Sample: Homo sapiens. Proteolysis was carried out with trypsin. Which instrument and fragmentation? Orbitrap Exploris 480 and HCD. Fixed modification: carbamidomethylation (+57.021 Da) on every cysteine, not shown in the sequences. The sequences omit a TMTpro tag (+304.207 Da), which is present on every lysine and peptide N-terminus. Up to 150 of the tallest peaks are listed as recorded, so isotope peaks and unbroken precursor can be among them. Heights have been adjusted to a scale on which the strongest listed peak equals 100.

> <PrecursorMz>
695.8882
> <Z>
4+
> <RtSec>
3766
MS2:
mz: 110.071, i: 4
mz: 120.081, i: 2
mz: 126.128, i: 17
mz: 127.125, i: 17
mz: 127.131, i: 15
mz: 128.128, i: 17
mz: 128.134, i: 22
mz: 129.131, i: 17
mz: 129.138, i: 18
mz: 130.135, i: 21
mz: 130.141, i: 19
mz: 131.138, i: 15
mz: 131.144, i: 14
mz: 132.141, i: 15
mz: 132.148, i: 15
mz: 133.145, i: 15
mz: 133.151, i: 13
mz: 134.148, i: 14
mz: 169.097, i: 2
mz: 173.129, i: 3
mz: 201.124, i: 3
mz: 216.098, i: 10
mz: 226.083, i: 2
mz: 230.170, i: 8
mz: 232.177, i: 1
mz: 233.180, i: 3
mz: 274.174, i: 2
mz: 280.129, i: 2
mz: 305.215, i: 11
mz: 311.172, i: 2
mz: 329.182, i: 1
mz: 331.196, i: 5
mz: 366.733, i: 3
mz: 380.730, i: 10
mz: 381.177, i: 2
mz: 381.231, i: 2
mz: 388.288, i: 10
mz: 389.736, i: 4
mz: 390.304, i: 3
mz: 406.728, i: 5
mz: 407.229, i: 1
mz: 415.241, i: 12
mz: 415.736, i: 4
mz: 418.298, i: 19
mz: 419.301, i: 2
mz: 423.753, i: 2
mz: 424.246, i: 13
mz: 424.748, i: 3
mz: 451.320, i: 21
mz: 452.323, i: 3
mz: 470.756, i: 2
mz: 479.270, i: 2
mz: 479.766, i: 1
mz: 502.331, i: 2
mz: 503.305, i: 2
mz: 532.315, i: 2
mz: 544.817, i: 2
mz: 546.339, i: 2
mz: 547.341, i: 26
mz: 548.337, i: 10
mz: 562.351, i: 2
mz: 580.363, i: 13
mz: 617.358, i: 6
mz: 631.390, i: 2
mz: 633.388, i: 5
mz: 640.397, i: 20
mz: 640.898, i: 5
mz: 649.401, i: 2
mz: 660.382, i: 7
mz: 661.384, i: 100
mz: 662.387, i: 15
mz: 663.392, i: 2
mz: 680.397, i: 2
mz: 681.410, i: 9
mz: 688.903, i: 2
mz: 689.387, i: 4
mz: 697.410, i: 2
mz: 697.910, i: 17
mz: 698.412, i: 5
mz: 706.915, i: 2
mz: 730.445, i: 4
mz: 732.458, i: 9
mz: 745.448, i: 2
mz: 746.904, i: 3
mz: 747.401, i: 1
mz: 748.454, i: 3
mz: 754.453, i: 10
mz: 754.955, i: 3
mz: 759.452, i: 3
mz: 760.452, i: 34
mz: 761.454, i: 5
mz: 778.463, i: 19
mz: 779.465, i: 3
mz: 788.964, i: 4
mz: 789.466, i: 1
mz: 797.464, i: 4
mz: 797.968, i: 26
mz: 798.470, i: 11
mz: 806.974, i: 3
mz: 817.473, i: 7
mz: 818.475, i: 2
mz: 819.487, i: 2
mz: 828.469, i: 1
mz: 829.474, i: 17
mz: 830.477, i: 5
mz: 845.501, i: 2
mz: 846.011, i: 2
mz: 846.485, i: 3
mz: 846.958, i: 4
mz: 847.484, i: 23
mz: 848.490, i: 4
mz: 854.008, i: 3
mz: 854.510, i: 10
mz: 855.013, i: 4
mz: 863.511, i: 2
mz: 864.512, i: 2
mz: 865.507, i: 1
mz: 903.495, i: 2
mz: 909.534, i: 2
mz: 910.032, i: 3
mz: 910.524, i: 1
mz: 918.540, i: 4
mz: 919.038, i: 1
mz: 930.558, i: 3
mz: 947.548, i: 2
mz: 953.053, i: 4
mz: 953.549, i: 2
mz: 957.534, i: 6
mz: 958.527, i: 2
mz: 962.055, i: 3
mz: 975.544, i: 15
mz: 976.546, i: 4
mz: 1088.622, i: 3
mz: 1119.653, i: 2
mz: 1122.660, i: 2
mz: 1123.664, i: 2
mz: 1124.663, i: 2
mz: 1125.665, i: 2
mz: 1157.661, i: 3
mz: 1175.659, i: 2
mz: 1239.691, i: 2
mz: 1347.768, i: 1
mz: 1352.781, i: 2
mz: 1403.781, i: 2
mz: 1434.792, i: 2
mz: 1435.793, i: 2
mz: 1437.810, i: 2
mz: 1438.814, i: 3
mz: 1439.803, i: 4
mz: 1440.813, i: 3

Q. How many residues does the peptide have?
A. Residue count: 16.

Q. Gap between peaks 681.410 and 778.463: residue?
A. The interval measures 97.053 and matches proline (P), residue mass 97.053.

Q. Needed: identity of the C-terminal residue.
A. It is lysine (K).

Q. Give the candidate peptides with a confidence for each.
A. LENVSQLSLDKS[Phospho]PTEK, probability 99%

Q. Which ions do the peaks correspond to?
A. 126.128 [tag reporter]; 127.125 [tag reporter]; 127.131 [tag reporter]; 128.128 [tag reporter]; 128.134 [tag reporter]; 129.131 [tag reporter]; 129.138 [tag reporter]; 130.135 [tag reporter]; 130.141 [tag reporter]; 131.138 [tag reporter]; 131.144 [tag reporter]; 132.141 [tag reporter]; 132.148 [tag reporter]; 133.145 [tag reporter]; 133.151 [tag reporter]; 134.148 [tag reporter]; 173.129 [internal LS-28]; 201.124 [internal LS]; 216.098 [internal SQ]; 305.215 [intact tag]; 311.172 [internal SQL-18]; 329.182 [internal SQL]; 380.730 [y(4)-18^2]; 381.231 [y(4)-18^2 isotope]; 389.736 [y(4)^2]; 390.304 [a(1)]; 418.298 [b(1)]; 419.301 [b(1) isotope]; 424.246 [y(5)-98^2]; 424.748 [y(5)-98^2 isotope]; 451.320 [y(1)]; 452.323 [y(1) isotope]; 547.341 [b(2)]; 548.337 [internal DK]; 562.351 [y(2)-18]; 580.363 [y(2)]; 633.388 [a(3)]; 640.397 [y(6)-98^2]; 640.898 [y(6)-98^2 isotope]; 661.384 [b(3)]; 662.387 [b(3) isotope]; 663.392 [b(3) 2nd isotope]; 681.410 [y(3)]; 689.387 [y(6)^2]; 697.910 [y(7)-98^2]; 698.412 [y(7)-98^2 isotope]; 732.458 [a(4)]; 746.904 [y(7)^2]; 747.401 [y(7)^2 isotope]; 748.454 [internal SLDK]; 754.453 [y(8)-98^2]; 754.955 [y(8)-98^2 isotope]; 760.452 [b(4)]; 761.454 [b(4) isotope]; 778.463 [y(4)]; 779.465 [y(4) isotope]; 797.968 [y(9)-98^2]; 798.470 [y(9)-98^2 isotope]; 819.487 [a(5)]; 829.474 [b(5)-18]; 830.477 [b(5)-18 isotope]; 846.958 [y(9)^2]; 847.484 [b(5)]; 848.490 [b(5) isotope]; 854.510 [y(10)-98^2]; 855.013 [y(10)-98^2 isotope]; 903.495 [y(10)^2]; 909.534 [b(11)-18^2]; 910.032 [b(11)-17^2]; 918.540 [b(11)^2]; 919.038 [b(11)^2 isotope]; 947.548 [a(6)]; 953.053 [b(12)-98^2]; 953.549 [b(12)-98^2 isotope]; 957.534 [b(6)-18]; 962.055 [y(12)-98^2]; 975.544 [b(6)]; 976.546 [b(6) isotope]; 1088.622 [b(7)]; 1175.659 [b(8)]; 1403.781 [b(10)]